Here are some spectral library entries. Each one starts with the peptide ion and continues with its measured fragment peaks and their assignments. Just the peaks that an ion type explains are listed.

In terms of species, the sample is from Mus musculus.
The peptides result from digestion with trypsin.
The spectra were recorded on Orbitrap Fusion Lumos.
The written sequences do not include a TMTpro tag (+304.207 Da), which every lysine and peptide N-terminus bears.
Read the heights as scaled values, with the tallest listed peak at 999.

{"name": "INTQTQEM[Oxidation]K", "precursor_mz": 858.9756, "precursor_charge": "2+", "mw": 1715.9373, "moz": [305.214, 390.304, 418.299, 451.320, 532.342, 534.357, 605.394, 633.390, 663.403, 761.447, 791.459, 862.495, 892.506, 956.502, 972.544, 990.553, 1091.607, 1119.595, 1202.629, 1235.656, 1299.641], "relInt": [790, 554, 999, 597, 324, 372, 124, 259, 261, 588, 158, 324, 373, 123, 123, 382, 171, 525, 137, 294, 166], "ion": ["tag ion", "a1", "b1", "y1", "b2", "y2-CH4SO", "a3", "b3", "y3-CH4SO", "b4", "y4-CH4SO", "b5", "y5-CH4SO", "y5", "b6-H2O", "b6", "a7", "b7", "b8-CH4SO", "y8-CH4SO", "y8"]}
Posterior probability: 99%

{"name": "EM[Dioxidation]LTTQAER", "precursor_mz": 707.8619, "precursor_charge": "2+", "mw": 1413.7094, "moz": [158.092, 175.118, 305.214, 329.145, 434.257, 503.255, 597.285, 705.350, 710.367, 811.418, 981.464, 1040.524, 1111.563], "relInt": [129, 999, 335, 97, 162, 136, 233, 147, 315, 283, 288, 170, 161], "ion": ["y1-NH3", "y1", "tag ion", "int(QAE)", "b1", "y4", "b2", "y6", "b3", "b4", "y8", "b6", "b7"]}
Posterior probability: 90%

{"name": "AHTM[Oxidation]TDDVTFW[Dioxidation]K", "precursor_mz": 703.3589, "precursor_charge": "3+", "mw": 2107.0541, "moz": [110.071, 120.081, 221.128, 249.090, 249.122, 257.158, 305.214, 348.256, 372.196, 376.251, 381.201, 422.719, 451.320, 480.232, 485.315, 513.311, 596.347, 614.358, 652.364, 669.389, 816.456, 913.470, 917.504, 977.468, 1016.575, 1028.498, 1074.485, 1092.495, 1163.563, 1191.563, 1274.603], "relInt": [85, 84, 211, 61, 43, 109, 199, 75, 144, 312, 162, 96, 564, 54, 124, 403, 189, 354, 157, 461, 491, 152, 475, 185, 111, 725, 219, 999, 77, 119, 114], "ion": ["Imm-H", "Imm-F", "int(TF-CO)", "int(TM[Oxidation])", "int(TF)", "b2++", "tag ion", "a1", "b4-H2O++", "b1", "b4++", "b5-H2O++", "y1", "b6-H2O++", "a2", "b2", "b3-H2O", "b3", "y2-NH3", "y2", "y3", "b6-CH4SO", "y4", "b6", "y5", "b7-CH4SO", "b7-H2O", "b7", "a8", "b8", "b9-H2O"]}
Posterior probability: 90%

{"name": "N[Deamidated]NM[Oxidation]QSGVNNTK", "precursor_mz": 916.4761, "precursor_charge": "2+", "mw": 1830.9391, "moz": [305.214, 392.245, 420.240, 451.319, 506.288, 534.283, 534.356, 552.366, 617.320, 666.410, 745.378, 763.426, 780.450, 809.378, 832.410, 879.519, 889.432, 896.406, 907.965, 936.540, 953.429, 988.499, 1023.572, 1052.494, 1102.538, 1134.601, 1151.629, 1166.534, 1216.583, 1234.660, 1317.628, 1348.711, 1412.705], "relInt": [213, 64, 999, 332, 116, 166, 30, 209, 68, 168, 90, 40, 323, 36, 95, 51, 78, 38, 56, 160, 50, 124, 206, 47, 109, 89, 54, 39, 54, 56, 47, 187, 43], "ion": ["tag ion", "a1", "b1", "y1", "a2", "b2", "y2-H2O", "y2", "b3-CH4SO", "y3", "b4-CH4SO", "y4-NH3", "y4", "b4", "b5-CH4SO", "y5", "b6-CH4SO", "b5", "precursor-NH3++", "y6", "b6", "b7-CH4SO", "y7", "b7", "b8-CH4SO", "y8-NH3", "y8", "b8", "b9-CH4SO", "y9-CH4SO", "b10-CH4SO", "y10-CH4SO", "y10"]}
Posterior probability: 99%